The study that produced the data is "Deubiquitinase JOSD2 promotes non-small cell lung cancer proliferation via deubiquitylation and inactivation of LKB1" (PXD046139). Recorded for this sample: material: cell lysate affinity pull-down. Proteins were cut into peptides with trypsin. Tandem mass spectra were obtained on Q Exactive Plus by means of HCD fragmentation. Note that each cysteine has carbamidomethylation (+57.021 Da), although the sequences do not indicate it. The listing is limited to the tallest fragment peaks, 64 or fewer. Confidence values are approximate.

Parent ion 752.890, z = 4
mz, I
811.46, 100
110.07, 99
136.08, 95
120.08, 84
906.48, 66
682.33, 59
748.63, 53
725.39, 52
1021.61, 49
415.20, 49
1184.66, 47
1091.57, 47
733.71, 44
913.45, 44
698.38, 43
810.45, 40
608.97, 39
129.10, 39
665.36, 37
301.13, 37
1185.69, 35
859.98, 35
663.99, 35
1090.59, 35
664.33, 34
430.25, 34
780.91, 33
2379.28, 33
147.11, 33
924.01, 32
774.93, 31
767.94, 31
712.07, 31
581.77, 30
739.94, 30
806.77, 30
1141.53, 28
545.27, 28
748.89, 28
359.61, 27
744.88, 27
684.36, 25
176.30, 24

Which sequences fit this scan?
AREDLLLPIYHQVAVQFADFHDTPGR 99%

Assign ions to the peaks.
y4 = 430.25; y5 = 545.27; y6 = 682.33; y7 2+ = 415.20; y10 2+ = 581.77; y16 3+ = 608.97; b6 = 698.38; b7 = 811.46; b9 = 1021.61; b10 = 1184.66; b12 2+ = 725.39; b13 2+ = 774.93; b14 2+ = 810.45; b15 2+ = 859.98; b16 2+ = 924.01; b17 3+ = 665.36; b19 2+ = 1090.59; precursor-NH3 4+ = 748.63; internal-YH = 301.13; Imm-H = 110.07; Imm-F = 120.08; Imm-Y = 136.08

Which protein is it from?
Acetyl-CoA carboxylase 2 (ACACB, O00763), residues 2281 to 2306.

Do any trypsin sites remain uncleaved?
1, C-terminal to R2.

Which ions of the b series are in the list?
b6, b7, b9, b10, b12, b13, b14, b15, b16, b17 and b19.

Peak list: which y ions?
y4, y5, y6, y7, y10 and y16.